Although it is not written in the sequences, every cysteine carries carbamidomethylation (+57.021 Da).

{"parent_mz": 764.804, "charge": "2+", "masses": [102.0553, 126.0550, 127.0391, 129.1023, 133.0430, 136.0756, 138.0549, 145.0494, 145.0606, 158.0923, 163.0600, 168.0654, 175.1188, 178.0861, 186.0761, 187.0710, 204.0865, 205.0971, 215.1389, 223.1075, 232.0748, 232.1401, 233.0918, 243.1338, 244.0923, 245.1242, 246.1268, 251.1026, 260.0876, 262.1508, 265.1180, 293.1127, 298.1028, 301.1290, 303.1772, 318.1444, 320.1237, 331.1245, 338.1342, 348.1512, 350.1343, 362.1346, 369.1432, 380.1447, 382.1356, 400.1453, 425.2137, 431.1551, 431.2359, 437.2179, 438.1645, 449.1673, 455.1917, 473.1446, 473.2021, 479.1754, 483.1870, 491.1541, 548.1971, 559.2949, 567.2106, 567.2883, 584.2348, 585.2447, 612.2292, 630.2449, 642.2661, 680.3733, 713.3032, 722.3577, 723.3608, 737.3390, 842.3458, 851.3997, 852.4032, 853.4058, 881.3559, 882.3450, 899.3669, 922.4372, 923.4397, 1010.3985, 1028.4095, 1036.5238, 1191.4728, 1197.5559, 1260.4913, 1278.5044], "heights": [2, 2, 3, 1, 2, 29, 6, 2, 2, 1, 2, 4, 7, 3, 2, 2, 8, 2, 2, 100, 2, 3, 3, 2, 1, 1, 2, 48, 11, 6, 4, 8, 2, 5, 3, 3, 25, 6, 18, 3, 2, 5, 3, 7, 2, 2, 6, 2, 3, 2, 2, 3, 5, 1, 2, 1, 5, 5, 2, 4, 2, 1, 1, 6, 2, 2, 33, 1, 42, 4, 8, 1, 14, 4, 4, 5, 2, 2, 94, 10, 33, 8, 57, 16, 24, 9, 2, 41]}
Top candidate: SYSYEGEAGCYSR (near certain)
Modifications: only the fixed ones | Theoretical neutral mass: 1527.5936 Da | Intensity explained: 74% | Backbone bonds with an ion: 11 of 12 | Residues the ladder does not order: S1-Y2
Peak labels:
Imm-E	102.06
Imm-C(cam)	133.04
Imm-Y	136.08
y1-NH3	158.09
y1	175.12
internal EG	187.07
a2	223.11
b2-H2O	233.09
y2-NH3	245.12
b2	251.10
y2	262.15
internal YE-CO	265.12
internal YE	293.11
b3-H2O	320.12
b3	338.13
y6-H2O 2+	348.15
internal YEG	350.13
internal SYE-H2O	362.13
internal SYE	380.14
y3	425.21
internal YEGE	479.18
b4-H2O	483.19
y4	585.24
b5-H2O	612.23
b5	630.24
y5	642.27
y6	713.30
y7	842.35
y8-H2O	881.36
y8-NH3	882.35
y8	899.37
y9-H2O	1010.40
y9	1028.41
y10	1191.47
y11-H2O	1260.49
y11	1278.50

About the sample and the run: Sample from Nicotiana benthamiana. The sample: material: leaf; extract: streptavidin-enriched biotinylated proteins; treatment: biotin labelling; method: Q Exactive HF, top7; pooled peak list. For digestion, trypsin was used. Charge deconvolution was applied to those fragments whose charge was readable.